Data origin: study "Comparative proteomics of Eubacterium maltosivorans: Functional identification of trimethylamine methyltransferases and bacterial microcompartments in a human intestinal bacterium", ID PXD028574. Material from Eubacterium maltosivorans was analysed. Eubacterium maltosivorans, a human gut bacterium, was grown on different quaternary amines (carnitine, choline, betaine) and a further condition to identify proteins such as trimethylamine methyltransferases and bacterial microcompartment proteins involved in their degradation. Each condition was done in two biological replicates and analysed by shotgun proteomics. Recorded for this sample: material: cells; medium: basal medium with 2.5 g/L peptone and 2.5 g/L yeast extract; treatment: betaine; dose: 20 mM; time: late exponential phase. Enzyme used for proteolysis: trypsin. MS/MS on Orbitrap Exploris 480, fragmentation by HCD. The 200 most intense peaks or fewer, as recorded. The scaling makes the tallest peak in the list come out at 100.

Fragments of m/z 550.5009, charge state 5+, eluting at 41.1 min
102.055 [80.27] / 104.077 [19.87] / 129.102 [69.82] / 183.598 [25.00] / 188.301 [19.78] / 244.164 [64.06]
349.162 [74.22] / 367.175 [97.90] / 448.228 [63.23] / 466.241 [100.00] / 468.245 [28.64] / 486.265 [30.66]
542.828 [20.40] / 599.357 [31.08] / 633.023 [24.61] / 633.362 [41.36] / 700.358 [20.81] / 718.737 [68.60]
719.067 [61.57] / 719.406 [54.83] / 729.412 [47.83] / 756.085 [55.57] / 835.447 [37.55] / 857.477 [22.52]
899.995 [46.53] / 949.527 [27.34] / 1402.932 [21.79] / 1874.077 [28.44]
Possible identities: {"HGATVEGSIVKIDEDLLNKALETAPK": "probable"}
PTMs: none
Calculated mass: 2747.4705 Da
Explained intensity: 73%
Protein: Trimethylamine methyltransferase (CPZ25_013865, A0A4P9C9U6)
Residues: 47-72
Taxon: Eubacterium maltosivorans
Neutral mass: 2747.468 Da
Residues the ladder does not order: H1-T4, G7-I9, V10-K11, I12-D15, L17-K19, A20-A24, P25-K26
Annotation: 102.055 imm(E); 129.102 y1-H2O; 244.164 y2; 349.162 b4-H2O; 367.175 b4; 448.228 b5-H2O; 466.241 b5; 542.828 y10^2; 599.357 y11^2; 633.023 y17^3; 633.362 y17^3 isotope; 718.737 y20^3; 719.067 y20^3 isotope; 719.406 y20^3 2nd isotope; 729.412 y7; 835.447 y15^2